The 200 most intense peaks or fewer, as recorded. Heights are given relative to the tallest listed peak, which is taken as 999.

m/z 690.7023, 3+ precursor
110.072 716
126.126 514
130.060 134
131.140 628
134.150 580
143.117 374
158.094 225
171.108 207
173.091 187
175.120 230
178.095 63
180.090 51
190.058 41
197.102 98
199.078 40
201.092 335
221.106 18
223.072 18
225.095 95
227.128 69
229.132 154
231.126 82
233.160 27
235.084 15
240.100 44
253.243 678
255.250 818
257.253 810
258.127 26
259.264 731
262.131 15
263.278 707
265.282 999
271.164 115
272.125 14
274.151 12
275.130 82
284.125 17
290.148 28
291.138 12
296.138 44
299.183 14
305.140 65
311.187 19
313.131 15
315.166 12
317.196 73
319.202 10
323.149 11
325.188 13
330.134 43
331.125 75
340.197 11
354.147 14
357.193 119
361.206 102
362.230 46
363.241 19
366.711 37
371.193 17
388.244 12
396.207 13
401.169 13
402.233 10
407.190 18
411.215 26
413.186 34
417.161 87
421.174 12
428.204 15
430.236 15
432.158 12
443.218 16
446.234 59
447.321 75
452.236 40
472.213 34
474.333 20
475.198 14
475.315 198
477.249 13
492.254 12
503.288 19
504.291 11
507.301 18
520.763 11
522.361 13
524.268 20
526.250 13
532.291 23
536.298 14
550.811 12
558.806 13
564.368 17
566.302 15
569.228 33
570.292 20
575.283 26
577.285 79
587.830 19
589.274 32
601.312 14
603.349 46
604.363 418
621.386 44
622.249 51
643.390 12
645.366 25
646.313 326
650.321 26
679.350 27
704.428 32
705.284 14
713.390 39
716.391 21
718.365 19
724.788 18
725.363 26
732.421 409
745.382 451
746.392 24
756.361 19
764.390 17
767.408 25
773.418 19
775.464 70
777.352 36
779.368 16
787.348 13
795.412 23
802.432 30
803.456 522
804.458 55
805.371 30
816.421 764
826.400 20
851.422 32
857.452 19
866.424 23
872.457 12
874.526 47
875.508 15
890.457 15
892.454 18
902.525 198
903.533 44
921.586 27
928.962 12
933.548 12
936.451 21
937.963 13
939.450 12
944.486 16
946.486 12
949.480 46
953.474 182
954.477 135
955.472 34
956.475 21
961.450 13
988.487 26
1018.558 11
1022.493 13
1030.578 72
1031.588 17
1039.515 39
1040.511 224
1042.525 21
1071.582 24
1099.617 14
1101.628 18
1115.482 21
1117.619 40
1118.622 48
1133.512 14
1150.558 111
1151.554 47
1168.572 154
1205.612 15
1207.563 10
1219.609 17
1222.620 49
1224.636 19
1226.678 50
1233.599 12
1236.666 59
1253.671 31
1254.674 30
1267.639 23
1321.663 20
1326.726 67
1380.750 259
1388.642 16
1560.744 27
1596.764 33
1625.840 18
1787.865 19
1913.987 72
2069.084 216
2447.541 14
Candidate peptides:
- [+304.2071]-GIEQAVQSHAVAEEAAR (0.99)
Modifications: a TMTpro tag on the N-terminus
Mass error: +1.2 ppm
Matched intensity: 44%
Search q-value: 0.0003
Measured neutral mass: 2069.085 Da
Interpreted peaks: 110.07 [Imm-H], 126.13 [reporter ion], 131.14 [reporter ion], 134.15 [reporter ion], 158.09 [y_1-NH3], 175.12 [y_1], 229.13 [y_2-NH3], 272.13 [EAA internal], 299.18 [y_3-H2O], 315.17 [VQS internal], 317.20 [y_3], 362.23 [b_1], 371.19 [IEQ internal], 401.17 [AEEA internal], 446.23 [y_4], 447.32 [a_2], 475.32 [b_2], 477.25 [y_9^2], 520.76 [y_10^2], 570.29 [y_16^3], 575.28 [y_5], 604.36 [b_3], 646.31 [y_6], 704.43 [a_4], 725.36 [y_14-NH3^2], 732.42 [b_4], 745.38 [y_7], 746.39 [y_7 isotope], 775.46 [a_5], 803.46 [b_5], 804.46 [b_5 isotope], 816.42 [y_8], 874.53 [a_6], 902.53 [b_6], 903.53 [b_6 isotope], 936.45 [y_9-NH3], 953.47 [y_9], 954.48 [y_9 isotope], 955.47 [y_9 2nd isotope], 956.48 [y_9 3rd isotope], 1022.49 [y_10-H2O], 1030.58 [b_7], 1031.59 [b_7 isotope], 1040.51 [y_10], 1099.62 [b_8-H2O], 1117.62 [b_8], 1118.62 [b_8 isotope], 1150.56 [y_11-H2O], 1151.55 [y_11-H2O isotope], 1168.57 [y_11], 1236.67 [b_9-H2O], 1267.64 [y_12], 1321.66 [y_13-NH3]

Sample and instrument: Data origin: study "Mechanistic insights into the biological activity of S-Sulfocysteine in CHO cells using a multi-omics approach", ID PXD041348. Taxon: Cricetulus griseus. Protein digestion was performed with trypsin. The mass spectrometer was timsTOF Pro.